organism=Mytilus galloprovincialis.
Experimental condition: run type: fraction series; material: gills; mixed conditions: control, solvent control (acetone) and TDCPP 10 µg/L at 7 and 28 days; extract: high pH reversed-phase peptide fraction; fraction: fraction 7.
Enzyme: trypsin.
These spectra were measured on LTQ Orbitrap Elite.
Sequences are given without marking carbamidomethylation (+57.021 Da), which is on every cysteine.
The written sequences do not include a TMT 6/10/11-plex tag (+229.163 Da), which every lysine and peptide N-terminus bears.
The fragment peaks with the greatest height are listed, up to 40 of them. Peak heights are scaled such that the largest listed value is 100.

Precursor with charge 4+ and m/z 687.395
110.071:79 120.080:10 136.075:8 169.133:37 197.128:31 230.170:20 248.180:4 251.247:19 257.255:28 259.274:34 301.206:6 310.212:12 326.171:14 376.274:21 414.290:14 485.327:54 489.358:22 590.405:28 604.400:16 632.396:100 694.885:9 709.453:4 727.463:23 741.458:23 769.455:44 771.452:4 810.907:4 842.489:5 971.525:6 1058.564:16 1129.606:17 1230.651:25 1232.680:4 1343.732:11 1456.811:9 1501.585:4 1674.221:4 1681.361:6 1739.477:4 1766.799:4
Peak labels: 110.07: Imm-H, 120.08: Imm-F, 169.13: int(PV-CO), 197.13: int(PV), 230.17: whole tag, 301.21: b1, 310.21: int(PVL), 326.17: int(PVE), 376.27: y1, 414.29: b2, 485.33: b3, 489.36: y2, 590.41: y3, 604.40: a4, 632.40: b4, 709.45: y4-H2O, 727.46: y4, 741.46: a5, 769.46: b5, 842.49: y5, 971.53: y6, 1058.56: y7, 1129.61: y8, 1230.65: y9, 1343.73: y10, 1456.81: y11
Leading candidate: ALAFHPVEPVLLTASEDHTLK
P(correct): 99%
Close rivals: none found
Elemental formula: C121[13C]8H206N28[15N]2O35 | Calculated mass: 2745.5471 Da | Intensity explained: 83% | Bond coverage: 16 of 20 | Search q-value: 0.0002 | Observed mass: 2745.551 Da | Stretches of unproven order: P6-V10